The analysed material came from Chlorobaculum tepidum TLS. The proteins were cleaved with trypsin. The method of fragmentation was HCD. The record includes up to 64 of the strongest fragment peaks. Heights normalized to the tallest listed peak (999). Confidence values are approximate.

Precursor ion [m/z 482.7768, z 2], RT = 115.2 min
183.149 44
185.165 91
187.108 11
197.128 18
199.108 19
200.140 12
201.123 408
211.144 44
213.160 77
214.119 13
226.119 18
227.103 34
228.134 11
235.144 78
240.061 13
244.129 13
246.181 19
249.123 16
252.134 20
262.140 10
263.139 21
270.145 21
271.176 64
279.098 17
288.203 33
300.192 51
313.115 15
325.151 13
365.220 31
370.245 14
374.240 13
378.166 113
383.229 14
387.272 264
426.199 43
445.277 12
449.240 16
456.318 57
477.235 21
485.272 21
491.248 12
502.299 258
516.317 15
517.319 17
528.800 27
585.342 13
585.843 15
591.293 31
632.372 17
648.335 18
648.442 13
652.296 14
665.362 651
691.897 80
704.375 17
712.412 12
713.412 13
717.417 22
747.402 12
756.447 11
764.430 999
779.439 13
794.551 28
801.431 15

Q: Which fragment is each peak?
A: {"288.203": "y2 +LR", "387.272": "y3 +V", "502.299": "y4 +D", "665.362": "y5 +Y", "764.430": "y6 +V", "201.123": "b2 +SI", "300.192": "b3 +V", "271.176": "y2-NH3", "370.245": "y3-NH3", "485.272": "y4-NH3", "648.335": "y5-NH3", "747.402": "y6-NH3", "185.165": "internal IV-CO", "213.160": "internal IV", "235.144": "internal VY-CO", "263.139": "internal VY", "279.098": "internal YD", "378.166": "internal VYD", "477.235": "internal VYDV", "491.248": "internal IVYD"}

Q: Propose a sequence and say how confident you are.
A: {"SIVYDVLR": "very strong, 99%"}

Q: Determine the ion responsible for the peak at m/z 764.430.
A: m/z 764.430: y6, the last 6 residues (VYDVLR), charge 1+.

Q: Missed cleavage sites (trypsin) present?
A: Missed sites: 0.